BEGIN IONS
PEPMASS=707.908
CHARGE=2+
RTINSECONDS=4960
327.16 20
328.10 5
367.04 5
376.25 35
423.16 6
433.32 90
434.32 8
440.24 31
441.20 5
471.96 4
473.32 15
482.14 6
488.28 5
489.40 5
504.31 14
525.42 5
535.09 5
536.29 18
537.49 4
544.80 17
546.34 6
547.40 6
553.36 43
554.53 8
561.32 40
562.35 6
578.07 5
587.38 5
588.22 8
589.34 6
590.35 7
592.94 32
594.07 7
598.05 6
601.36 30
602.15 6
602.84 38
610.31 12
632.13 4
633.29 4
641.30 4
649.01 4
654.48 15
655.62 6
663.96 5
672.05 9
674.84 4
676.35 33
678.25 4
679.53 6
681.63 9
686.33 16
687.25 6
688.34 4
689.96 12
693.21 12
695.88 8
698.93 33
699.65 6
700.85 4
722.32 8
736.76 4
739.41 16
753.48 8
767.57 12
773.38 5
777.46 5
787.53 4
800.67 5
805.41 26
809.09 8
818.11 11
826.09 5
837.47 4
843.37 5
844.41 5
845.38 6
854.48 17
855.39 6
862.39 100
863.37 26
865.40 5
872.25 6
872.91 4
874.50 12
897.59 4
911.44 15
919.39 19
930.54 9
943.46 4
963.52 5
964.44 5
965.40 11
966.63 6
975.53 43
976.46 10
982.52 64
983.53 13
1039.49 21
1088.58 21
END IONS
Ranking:
* NVLLLGEDGAGK[TMT6plex] [0.99]
Monoisotopic mass: 1413.8030 Da; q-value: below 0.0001; Protein match: Cytoplasmic dynein 1 light intermediate chain 1 (DYNC1LI1, Q9Y6G9); Protein positions: 69-80; Measured neutral mass: 1413.801 Da
Matched peaks: y7 862.39, y2 433.32, b10 982.52, b5 553.36, y8 975.53, y4 561.32, y1 376.25, y5 676.35, prec-H2O++ 698.93, b4 440.24, y10++ 601.36, y6 805.41, y7 isotope 863.37, y9 1088.58, b11 1039.49, b3 327.16, b5-NH3 536.29, y9++ 544.80, b8 854.48, b7 739.41, b9 911.44, y3 504.31, b10 isotope 983.53, b6 610.31, b10-NH3 965.40, y8 isotope 976.46, y2 isotope 434.32, b5 isotope 554.53, b8 isotope 855.39, y4 isotope 562.35, y7-NH3 845.38, y7-H2O 844.41, b4 isotope 441.20, a5 525.42, b10-H2O 964.44, b8-NH3 837.47, b5-NH3 isotope 537.49

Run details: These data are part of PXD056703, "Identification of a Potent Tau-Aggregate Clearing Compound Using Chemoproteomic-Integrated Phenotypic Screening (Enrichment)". Origin (species): Homo sapiens. Enzyme: trypsin. Measured on Orbitrap Fusion Lumos (CID). Expect fragment mass errors of up to 0.5 m/z.